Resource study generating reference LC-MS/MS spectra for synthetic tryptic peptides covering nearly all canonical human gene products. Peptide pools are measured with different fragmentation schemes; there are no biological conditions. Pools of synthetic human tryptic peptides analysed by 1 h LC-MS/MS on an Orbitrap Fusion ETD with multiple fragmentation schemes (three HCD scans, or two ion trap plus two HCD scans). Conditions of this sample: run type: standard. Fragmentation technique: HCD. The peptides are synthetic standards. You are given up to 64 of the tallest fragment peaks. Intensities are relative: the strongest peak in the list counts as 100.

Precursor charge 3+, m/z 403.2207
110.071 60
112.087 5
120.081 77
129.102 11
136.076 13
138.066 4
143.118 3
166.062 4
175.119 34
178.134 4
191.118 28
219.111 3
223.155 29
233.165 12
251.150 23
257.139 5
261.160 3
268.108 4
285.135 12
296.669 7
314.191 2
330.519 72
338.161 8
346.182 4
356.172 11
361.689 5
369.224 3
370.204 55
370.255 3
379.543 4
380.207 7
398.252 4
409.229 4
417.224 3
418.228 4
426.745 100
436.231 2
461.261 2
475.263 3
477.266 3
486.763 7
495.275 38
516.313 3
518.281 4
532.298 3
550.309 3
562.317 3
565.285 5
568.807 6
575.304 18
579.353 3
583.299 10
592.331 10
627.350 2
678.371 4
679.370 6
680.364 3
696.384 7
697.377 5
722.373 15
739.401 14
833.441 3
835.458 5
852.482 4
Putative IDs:
- AFHLFGGFRR 0.99
Modifications: none | Molecular formula: C58H82N18O11 | Monoisotopic mass: 1206.6410 Da | Precursor mass error: -0.6 ppm | Matched intensity: 83% | Bonds covered: 6 of 9
Annotated peaks: 110.071: Imm-H; 112.087: Imm-R-NH3; 120.081: Imm-F; 175.119: y1; 191.118: a2; 219.111: b2; 223.155: int(HL-CO); 233.165: int(LF-CO); 251.150: int(HL); 257.139: int(FH-CO); 261.160: int(LF); 285.135: int(FH); 296.669: y5 2+; 314.191: y2-NH3; 330.519: y8 3+; 338.161: b3-H2O; 356.172: b3; 361.689: y6-NH3 2+; 370.204: y6 2+; 379.543: y9 3+; 418.228: y7-NH3 2+; 426.745: y7 2+; 461.261: y3-NH3; 486.763: y8-NH3 2+; 495.275: y8 2+; 518.281: y4-NH3; 568.807: y9 2+; 575.304: y5-NH3; 592.331: y5; 722.373: y6-NH3; 739.401: y6; 835.458: y7-NH3; 852.482: y7